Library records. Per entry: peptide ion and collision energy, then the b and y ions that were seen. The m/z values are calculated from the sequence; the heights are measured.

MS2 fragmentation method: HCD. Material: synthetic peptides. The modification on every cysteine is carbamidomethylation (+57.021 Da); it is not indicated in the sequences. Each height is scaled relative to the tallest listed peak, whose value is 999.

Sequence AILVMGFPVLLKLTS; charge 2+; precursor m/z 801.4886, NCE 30
ion at 185.128, 657 "b2"
ion at 207.098, 211 "y2"
ion at 298.213, 999 "b3"
ion at 397.281, 475 "b4"
ion at 448.277, 371 "y4"
ion at 528.321, 114 "b5"
ion at 561.361, 178 "y5"
ion at 585.343, 96 "b6"
ion at 870.566, 389 "y8"
ion at 1074.656, 143 "y10"
ion at 1205.696, 251 "y11"

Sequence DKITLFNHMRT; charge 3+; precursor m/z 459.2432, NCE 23
ion at 120.066, 44 "y1"
ion at 244.129, 197 "b2"
ion at 272.637, 53 "y4++"
ion at 276.167, 23 "y2"
ion at 329.658, 41 "y5++"
ion at 357.213, 119 "b3"
ion at 403.192, 72 "y6++"
ion at 407.207, 89 "y3"
ion at 416.732, 7 "b7++"
ion at 458.261, 24 "b4"
ion at 485.261, 28 "b8++"
ion at 510.258, 654 "y8++"
ion at 544.266, 69 "y4"
ion at 566.800, 999 "y9++"
ion at 571.345, 51 "b5"
ion at 628.832, 6 "b10++"
ion at 658.309, 52 "y5"
ion at 718.413, 18 "b6"
ion at 805.377, 37 "y6"
ion at 832.456, 10 "b7"
ion at 918.461, 19 "y7"
ion at 1019.509, 9 "y8"

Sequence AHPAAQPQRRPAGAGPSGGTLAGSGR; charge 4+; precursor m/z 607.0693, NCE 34
ion at 175.119, 6 "y1"
ion at 209.103, 236 "b2"
ion at 232.140, 2 "y2"
ion at 280.661, 2 "y6++"
ion at 319.172, 3 "y3"
ion at 376.194, 31 "y4"
ion at 377.193, 5 "b4"
ion at 447.231, 53 "y5"
ion at 448.230, 9 "b5"
ion at 480.249, 3 "y11++"
ion at 560.315, 15 "y6"
ion at 569.964, 2 "b18+++"
ion at 588.972, 3 "b19+++"
ion at 617.330, 3 "y20+++"
ion at 622.654, 3 "b20+++"
ion at 660.349, 3 "b21+++"
ion at 661.363, 5 "y7"
ion at 683.695, 6 "y22+++"
ion at 684.028, 5 "b22+++"
ion at 707.374, 15 "y23+++"
ion at 718.384, 5 "y8"
ion at 733.890, 5 "b15++"
ion at 734.884, 4 "y17++"
ion at 739.725, 999 "y24+++"
ion at 775.406, 5 "y9"
ion at 785.411, 5 "y25+++"
ion at 825.932, 5 "b17++"
ion at 862.438, 3 "y10"
ion at 882.954, 7 "b19++"
ion at 925.491, 7 "y20++"
ion at 933.478, 18 "b20++"
ion at 959.490, 3 "y11"
ion at 1016.512, 5 "y12"
ion at 1312.660, 3 "y16"

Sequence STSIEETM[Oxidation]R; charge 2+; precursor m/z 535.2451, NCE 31
ion at 175.119, 46 "y1"
ion at 189.087, 303 "b2"
ion at 276.119, 65 "b3"
ion at 322.154, 36 "y2"
ion at 341.147, 21 "y5++"
ion at 389.203, 20 "b4"
ion at 397.689, 41 "y6++"
ion at 423.202, 138 "y3"
ion at 441.205, 38 "y7++"
ion at 491.729, 19 "y8++"
ion at 518.246, 5 "b5"
ion at 552.245, 329 "y4"
ion at 681.287, 999 "y5"
ion at 794.371, 266 "y6"
ion at 881.403, 646 "y7"
ion at 982.451, 5 "y8"

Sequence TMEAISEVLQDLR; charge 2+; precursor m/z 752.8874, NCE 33
ion at 175.119, 95 "y1"
ion at 233.095, 469 "b2"
ion at 288.203, 390 "y2"
ion at 362.138, 346 "b3"
ion at 403.230, 84 "y3"
ion at 433.175, 391 "b4"
ion at 480.261, 5 "y8++"
ion at 531.289, 148 "y4"
ion at 536.803, 4 "y9++"
ion at 546.259, 41 "b5"
ion at 633.291, 11 "b6"
ion at 644.373, 246 "y5"
ion at 743.441, 203 "y6"
ion at 762.334, 8 "b7"
ion at 861.402, 12 "b8"
ion at 872.484, 197 "y7"
ion at 959.516, 999 "y8"
ion at 974.486, 5 "b9"
ion at 1072.600, 304 "y9"
ion at 1143.637, 236 "y10"
ion at 1272.679, 229 "y11"

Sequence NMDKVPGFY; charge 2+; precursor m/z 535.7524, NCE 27
ion at 182.081, 769 "y1"
ion at 246.091, 161 "b2"
ion at 329.150, 208 "y2"
ion at 361.118, 57 "b3"
ion at 371.681, 10 "b7++"
ion at 386.171, 33 "y3"
ion at 445.215, 21 "b8++"
ion at 478.731, 27 "y8++"
ion at 483.224, 999 "y4"
ion at 489.213, 77 "b4"
ion at 582.292, 64 "y5"
ion at 588.281, 304 "b5"
ion at 685.334, 18 "b6"
ion at 710.387, 87 "y6"
ion at 742.355, 206 "b7"
ion at 825.414, 435 "y7"
ion at 889.424, 296 "b8"
ion at 956.455, 36 "y8"

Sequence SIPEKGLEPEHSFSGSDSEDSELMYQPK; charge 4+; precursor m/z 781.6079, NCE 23
ion at 147.113, 79 "y1"
ion at 201.123, 397 "b2"
ion at 244.166, 699 "y2"
ion at 372.224, 190 "y3"
ion at 535.287, 727 "y4"
ion at 666.328, 999 "y5"
ion at 779.412, 909 "y6"
ion at 841.905, 120 "b16++"
ion at 899.418, 527 "b17++"
ion at 908.455, 189 "y7"
ion at 942.934, 228 "b18++"
ion at 975.103, 97 "y26+++"
ion at 995.487, 205 "y8"
ion at 1007.455, 289 "b19++"
ion at 1064.969, 630 "b20++"
ion at 1108.485, 140 "b21++"
ion at 1110.514, 194 "y9"
ion at 1173.006, 773 "b22++"
ion at 1229.548, 213 "b23++"

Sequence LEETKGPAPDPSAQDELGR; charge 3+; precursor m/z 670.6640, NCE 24
ion at 175.119, 30 "y1"
ion at 232.140, 50 "y2"
ion at 243.134, 508 "b2"
ion at 345.224, 40 "y3"
ion at 359.180, 25 "y6++"
ion at 372.177, 144 "b3"
ion at 394.698, 29 "y7++"
ion at 413.719, 31 "b8++"
ion at 462.245, 33 "b9++"
ion at 473.224, 39 "b4"
ion at 474.267, 61 "y4"
ion at 486.741, 999 "y9++"
ion at 519.759, 155 "b10++"
ion at 568.285, 29 "b11++"
ion at 589.294, 191 "y5"
ion at 592.781, 414 "y11++"
ion at 601.319, 47 "b5"
ion at 611.801, 56 "b12++"
ion at 647.320, 41 "b13++"
ion at 658.341, 20 "b6"
ion at 705.336, 86 "y14++"
ion at 717.353, 223 "y6"
ion at 769.384, 76 "y15++"
ion at 788.390, 147 "y7"
ion at 819.908, 136 "y16++"
ion at 826.430, 298 "b8"
ion at 875.422, 216 "y8"
ion at 884.429, 726 "y17++"
ion at 948.950, 171 "y18++"
ion at 972.474, 293 "y9"
ion at 1038.510, 265 "b10"
ion at 1087.501, 46 "y10"
ion at 1184.554, 27 "y11"

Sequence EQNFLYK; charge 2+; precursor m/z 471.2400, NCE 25
ion at 147.113, 448 "y1"
ion at 258.108, 62 "b2"
ion at 310.176, 999 "y2"
ion at 342.689, 17 "y5++"
ion at 372.151, 12 "b3"
ion at 406.719, 23 "y6++"
ion at 423.260, 722 "y3"
ion at 519.220, 13 "b4"
ion at 570.329, 283 "y4"
ion at 632.304, 12 "b5"
ion at 684.372, 660 "y5"
ion at 812.430, 32 "y6"

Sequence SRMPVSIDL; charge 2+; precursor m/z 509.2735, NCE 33
ion at 132.102, 523 "y1"
ion at 244.140, 106 "b2"
ion at 247.129, 720 "y2"
ion at 329.671, 115 "b6++"
ion at 375.181, 167 "b3"
ion at 386.213, 108 "b7++"
ion at 472.234, 31 "b4"
ion at 546.313, 20 "y5"
ion at 571.302, 505 "b5"
ion at 643.366, 27 "y6"
ion at 658.334, 999 "b6"
ion at 771.418, 565 "b7"
ion at 774.407, 28 "y7"
ion at 886.445, 827 "b8"

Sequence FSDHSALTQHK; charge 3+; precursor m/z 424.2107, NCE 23
ion at 147.113, 35 "y1"
ion at 235.108, 56 "b2"
ion at 244.100, 11 "b4++"
ion at 257.143, 33 "y4++"
ion at 284.172, 34 "y2"
ion at 287.616, 18 "b5++"
ion at 313.685, 35 "y5++"
ion at 323.135, 37 "b6++"
ion at 349.203, 13 "y6++"
ion at 350.135, 7 "b3"
ion at 379.677, 19 "b7++"
ion at 392.719, 48 "y7++"
ion at 430.201, 16 "b8++"
ion at 461.249, 135 "y8++"
ion at 487.194, 15 "b4"
ion at 494.230, 8 "b9++"
ion at 513.278, 178 "y4"
ion at 518.762, 333 "y9++"
ion at 562.278, 999 "y10++"
ion at 574.226, 10 "b5"
ion at 626.362, 66 "y5"
ion at 645.263, 70 "b6"
ion at 697.399, 27 "y6"
ion at 758.347, 20 "b7"
ion at 784.431, 30 "y7"
ion at 987.453, 8 "b9"

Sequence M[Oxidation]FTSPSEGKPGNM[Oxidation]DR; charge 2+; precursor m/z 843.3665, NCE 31
ion at 175.119, 287 "y1"
ion at 295.111, 536 "b2"
ion at 396.159, 151 "b3"
ion at 437.181, 65 "y3"
ion at 483.191, 86 "b4"
ion at 602.275, 440 "y11++"
ion at 645.791, 264 "y12++"
ion at 696.315, 150 "y13++"
ion at 705.298, 999 "y6"
ion at 833.393, 78 "y7"
ion at 890.415, 211 "y8"
ion at 981.435, 70 "b9"
ion at 1019.457, 81 "y9"
ion at 1106.490, 104 "y10"
ion at 1203.542, 570 "y11"
ion at 1290.574, 205 "y12"
ion at 1391.622, 128 "y13"

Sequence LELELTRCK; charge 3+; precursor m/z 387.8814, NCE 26
ion at 147.113, 28 "y1"
ion at 243.134, 523 "b2"
ion at 282.650, 10 "y4++"
ion at 307.143, 40 "y2"
ion at 339.192, 206 "y5++"
ion at 356.218, 19 "b3"
ion at 403.713, 326 "y6++"
ion at 460.255, 999 "y7++"
ion at 463.245, 86 "y3"
ion at 524.776, 597 "y8++"
ion at 564.292, 356 "y4"
ion at 677.376, 605 "y5"
ion at 806.419, 429 "y6"
ion at 919.503, 6 "y7"